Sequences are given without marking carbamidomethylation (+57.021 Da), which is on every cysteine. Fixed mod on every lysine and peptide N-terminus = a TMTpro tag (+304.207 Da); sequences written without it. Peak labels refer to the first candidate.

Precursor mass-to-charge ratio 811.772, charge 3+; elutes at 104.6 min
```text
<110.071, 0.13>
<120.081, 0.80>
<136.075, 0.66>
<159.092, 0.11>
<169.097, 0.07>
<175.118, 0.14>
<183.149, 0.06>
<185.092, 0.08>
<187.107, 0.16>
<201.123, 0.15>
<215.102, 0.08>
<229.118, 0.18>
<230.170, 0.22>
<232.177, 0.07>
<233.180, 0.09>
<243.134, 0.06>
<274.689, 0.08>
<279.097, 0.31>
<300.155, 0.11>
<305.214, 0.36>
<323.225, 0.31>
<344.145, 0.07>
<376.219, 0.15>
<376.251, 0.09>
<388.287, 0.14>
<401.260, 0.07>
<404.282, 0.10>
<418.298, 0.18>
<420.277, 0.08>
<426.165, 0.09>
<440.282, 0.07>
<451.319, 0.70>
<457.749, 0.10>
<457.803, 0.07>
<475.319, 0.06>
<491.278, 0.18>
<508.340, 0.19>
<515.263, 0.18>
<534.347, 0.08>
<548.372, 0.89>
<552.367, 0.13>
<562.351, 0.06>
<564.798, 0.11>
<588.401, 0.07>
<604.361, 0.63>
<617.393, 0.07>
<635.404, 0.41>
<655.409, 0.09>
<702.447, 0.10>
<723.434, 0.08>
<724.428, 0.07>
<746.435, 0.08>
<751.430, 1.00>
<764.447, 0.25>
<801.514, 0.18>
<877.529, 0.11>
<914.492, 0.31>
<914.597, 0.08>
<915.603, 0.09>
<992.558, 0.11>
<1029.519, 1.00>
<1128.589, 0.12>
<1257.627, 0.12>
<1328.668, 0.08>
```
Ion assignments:
* 120.081 = imm(F)
* 136.075 = imm(Y)
* 185.092 = internal SP
* 187.107 = internal DV-CO
* 201.123 = internal DL-CO
* 215.102 = internal DV
* 229.118 = internal DL
* 243.134 = internal LE
* 274.689 = y2^2
* 279.097 = internal YD
* 300.155 = internal VEA
* 305.214 = intact tag
* 344.145 = internal DVE
* 376.251 = b1
* 426.165 = internal FYD
* 451.319 = y1
* 491.278 = b2
* 548.372 = y2
* 604.361 = b3
* 617.393 = y3-H2O
* 635.404 = y3
* 723.434 = a4
* 746.435 = y4-H2O
* 751.430 = b4
* 764.447 = y4
* 877.529 = y5
* 914.492 = b5
* 992.558 = y6
* 1029.519 = b6
* 1128.589 = b7
* 1257.627 = b8
* 1328.668 = b9
Putative IDs: {"ADLFYDVEALDLESPK": 0.99}
Elemental formula: C99[13C]14H175N19[15N]4O35
Intensity explained: 72%
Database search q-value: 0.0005
Measured neutral mass: 2432.294 Da
Residues whose order the peaks leave open: none

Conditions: Origin (species): Homo sapiens. Proteins were proteolysed with trypsin. Data were collected with HCD fragmentation on Orbitrap Exploris 480.